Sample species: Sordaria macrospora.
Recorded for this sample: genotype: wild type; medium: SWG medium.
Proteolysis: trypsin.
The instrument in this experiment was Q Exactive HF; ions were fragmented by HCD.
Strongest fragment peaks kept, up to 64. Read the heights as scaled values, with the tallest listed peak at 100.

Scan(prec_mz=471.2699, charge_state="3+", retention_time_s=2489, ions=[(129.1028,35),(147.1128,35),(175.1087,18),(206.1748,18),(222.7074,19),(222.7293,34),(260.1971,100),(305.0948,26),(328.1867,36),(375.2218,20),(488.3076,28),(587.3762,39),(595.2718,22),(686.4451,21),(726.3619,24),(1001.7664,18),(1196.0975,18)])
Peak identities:
y2	260.1971
y5	587.3762
internal VLD	328.1867
y1	147.1128
y1-H2O	129.1028
y4	488.3076
b7	726.3619
b6-H2O	595.2718
y6	686.4451
y3	375.2218
First choice: M[+15.9949]GHLGTIVVLDIK
Match confidence: 99%
Also possible: none
Calculated mass: 1410.7905 Da
Matched intensity: 70%
Bonds covered: 6 of 12
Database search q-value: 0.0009
From protein: Eukaryotic translation initiation factor 3 subunit I (TIF34, A0A8S9A240)
Protein positions: 116-128
Neutral mass: 1410.788 Da